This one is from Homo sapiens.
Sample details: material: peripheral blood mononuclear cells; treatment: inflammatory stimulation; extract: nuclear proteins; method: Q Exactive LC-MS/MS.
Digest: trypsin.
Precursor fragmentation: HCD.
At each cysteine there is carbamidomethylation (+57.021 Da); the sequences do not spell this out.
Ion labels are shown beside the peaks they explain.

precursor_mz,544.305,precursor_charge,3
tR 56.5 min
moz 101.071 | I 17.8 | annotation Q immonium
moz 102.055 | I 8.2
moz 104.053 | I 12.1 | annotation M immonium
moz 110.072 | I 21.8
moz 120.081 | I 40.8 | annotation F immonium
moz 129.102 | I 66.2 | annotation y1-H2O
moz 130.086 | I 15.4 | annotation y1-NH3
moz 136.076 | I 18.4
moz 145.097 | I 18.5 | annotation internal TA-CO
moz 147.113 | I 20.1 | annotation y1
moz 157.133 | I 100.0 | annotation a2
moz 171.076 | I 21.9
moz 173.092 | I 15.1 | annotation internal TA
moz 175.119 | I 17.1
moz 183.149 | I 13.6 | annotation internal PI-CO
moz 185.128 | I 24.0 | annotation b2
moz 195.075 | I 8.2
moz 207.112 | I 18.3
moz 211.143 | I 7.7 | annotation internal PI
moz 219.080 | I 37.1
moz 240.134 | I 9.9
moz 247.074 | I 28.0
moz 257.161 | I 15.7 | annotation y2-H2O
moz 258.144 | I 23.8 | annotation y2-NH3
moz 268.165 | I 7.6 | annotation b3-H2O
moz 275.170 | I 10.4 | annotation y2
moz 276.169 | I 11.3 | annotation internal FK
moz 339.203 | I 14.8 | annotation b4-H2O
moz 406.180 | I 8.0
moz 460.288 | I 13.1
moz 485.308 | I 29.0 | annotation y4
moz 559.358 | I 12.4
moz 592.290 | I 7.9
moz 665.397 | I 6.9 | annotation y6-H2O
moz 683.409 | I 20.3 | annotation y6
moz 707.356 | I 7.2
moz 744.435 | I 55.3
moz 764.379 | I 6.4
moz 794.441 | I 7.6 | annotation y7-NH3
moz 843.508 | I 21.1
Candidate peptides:
1. AITAMGFKQPTPIQK (fairly confident, 90%)
Chemical formula: C74H123N19O20S
Calculated monoisotopic mass: 1629.8912 Da
Explained intensity: 61%
Protein match: Probable ATP-dependent RNA helicase DDX27 (DDX27, Q96GQ7)
Organism: Homo sapiens
Stretches of unproven order: A1-I2, T3-Q9, P10-T11, P12-I13